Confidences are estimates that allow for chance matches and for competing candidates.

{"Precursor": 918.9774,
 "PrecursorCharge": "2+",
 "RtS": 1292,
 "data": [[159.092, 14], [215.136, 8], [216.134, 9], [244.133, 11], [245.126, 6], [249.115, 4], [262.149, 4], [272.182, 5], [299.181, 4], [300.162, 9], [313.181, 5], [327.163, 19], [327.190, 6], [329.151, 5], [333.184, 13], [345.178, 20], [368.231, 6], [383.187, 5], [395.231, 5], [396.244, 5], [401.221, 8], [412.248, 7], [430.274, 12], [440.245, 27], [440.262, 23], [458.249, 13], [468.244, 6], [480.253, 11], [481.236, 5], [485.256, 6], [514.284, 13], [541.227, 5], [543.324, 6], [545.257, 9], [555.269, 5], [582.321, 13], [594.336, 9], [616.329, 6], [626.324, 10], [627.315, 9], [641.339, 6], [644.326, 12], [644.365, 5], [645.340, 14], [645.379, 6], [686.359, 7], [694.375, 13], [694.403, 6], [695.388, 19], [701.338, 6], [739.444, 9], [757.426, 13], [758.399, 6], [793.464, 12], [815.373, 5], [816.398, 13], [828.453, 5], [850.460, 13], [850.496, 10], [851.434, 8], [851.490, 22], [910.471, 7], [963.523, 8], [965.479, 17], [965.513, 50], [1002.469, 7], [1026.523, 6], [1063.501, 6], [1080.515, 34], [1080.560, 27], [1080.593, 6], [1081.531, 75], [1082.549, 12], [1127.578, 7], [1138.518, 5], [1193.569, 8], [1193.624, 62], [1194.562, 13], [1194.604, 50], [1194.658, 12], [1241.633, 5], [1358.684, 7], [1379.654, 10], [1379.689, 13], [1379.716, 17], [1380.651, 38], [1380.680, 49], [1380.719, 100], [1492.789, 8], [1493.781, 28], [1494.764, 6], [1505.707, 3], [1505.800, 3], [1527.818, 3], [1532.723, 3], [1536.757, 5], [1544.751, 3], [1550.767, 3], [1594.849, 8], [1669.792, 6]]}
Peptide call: SGVTLWIDDGVTLFASR, 0.99
PTMs: none
Formula: C83H129N21O26
Precursor mass error: -0.8 ppm
Share of listed intensity explained: 28%
From protein: Glycoside hydrolase family 28 protein (YA0595_12980, A0AAW4DZP6)
Species: Pseudomonas syringae
Observed mass: 1835.940 Da
Order taken from the database: S1-V3, D9-G10, T12-L13, S16-R17
Interpreted peaks: 159.09 (immonium W), 216.13 (a3), 244.13 (b3), 245.13 (y2-NH3), 262.15 (y2), 327.16 (b4-H2O), 333.18 (y3), 345.18 (b4), 401.22 (internal TLW), 440.25 (b5-H2O), 480.25 (y4), 626.32 (b6-H2O), 694.38 (y6), 757.43 (b7), 793.46 (y7), 910.47 (p-NH3^2), 965.51 (y9), 1063.50 (y10-NH3), 1080.52 (y10), 1193.62 (y11), 1379.69 (y12), 1492.79 (y13)

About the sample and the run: The analysed material came from Pseudomonas syringae. Conditions of this sample: material: culture supernatant (secretome); medium: hrp-inducing minimal medium (HIM). The protease here was trypsin. The mass spectrometer used for acquisition was TripleTOF 5600.